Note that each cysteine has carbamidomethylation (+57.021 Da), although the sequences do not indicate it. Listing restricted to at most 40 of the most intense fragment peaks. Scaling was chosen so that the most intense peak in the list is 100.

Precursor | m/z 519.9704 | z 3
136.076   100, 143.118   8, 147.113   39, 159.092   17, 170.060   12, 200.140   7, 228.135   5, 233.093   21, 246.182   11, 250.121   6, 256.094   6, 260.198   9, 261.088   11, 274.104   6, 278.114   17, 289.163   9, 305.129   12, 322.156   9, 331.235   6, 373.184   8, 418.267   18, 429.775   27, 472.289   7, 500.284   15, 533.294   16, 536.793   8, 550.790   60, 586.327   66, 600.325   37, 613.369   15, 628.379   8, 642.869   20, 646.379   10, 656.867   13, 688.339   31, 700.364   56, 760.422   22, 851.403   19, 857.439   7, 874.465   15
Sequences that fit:
1. TRDIVDSK(+14.02)GNVLVK, probability 0.35
2. other, probability 0.65
Fragment ions:
136.076   100 unassigned, 143.118   8 unassigned, 147.113   39 y1+, 159.092   17 unassigned, 170.060   12 unassigned, 200.140   7 unassigned, 228.135   5 unassigned, 233.093   21 unassigned, 246.182   11 y2+, 250.121   6 unassigned, 256.094   6 unassigned, 260.198   9 unassigned, 261.088   11 unassigned, 274.104   6 unassigned, 278.114   17 unassigned, 289.163   9 unassigned, 305.129   12 unassigned, 322.156   9 unassigned, 331.235   6 unassigned, 373.184   8 b3+, 418.267   18 unassigned, 429.775   27 y8++, 472.289   7 unassigned, 500.284   15 unassigned, 533.294   16 unassigned, 536.793   8 unassigned, 550.790   60 b10++, 586.327   66 unassigned, 600.325   37 b11++, 613.369   15 unassigned, 628.379   8 unassigned, 642.869   20 unassigned, 646.379   10 unassigned, 656.867   13 b12++, 688.339   31 unassigned, 700.364   56 b6+, 760.422   22 unassigned, 851.403   19 unassigned, 857.439   7 unassigned, 874.465   15 unassigned

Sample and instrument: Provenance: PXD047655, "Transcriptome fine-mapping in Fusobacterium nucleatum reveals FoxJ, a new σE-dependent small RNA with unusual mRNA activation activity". Source species: Fusobacterium nucleatum subsp. nucleatum ATCC 23726. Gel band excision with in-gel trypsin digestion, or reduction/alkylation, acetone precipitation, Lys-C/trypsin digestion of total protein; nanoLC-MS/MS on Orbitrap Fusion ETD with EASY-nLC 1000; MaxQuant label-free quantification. The sample: strain: ATCC 23726; material: cells; genome: NZ_CP028109.1. For digestion, trypsin was used. These are HCD spectra acquired on Orbitrap Fusion.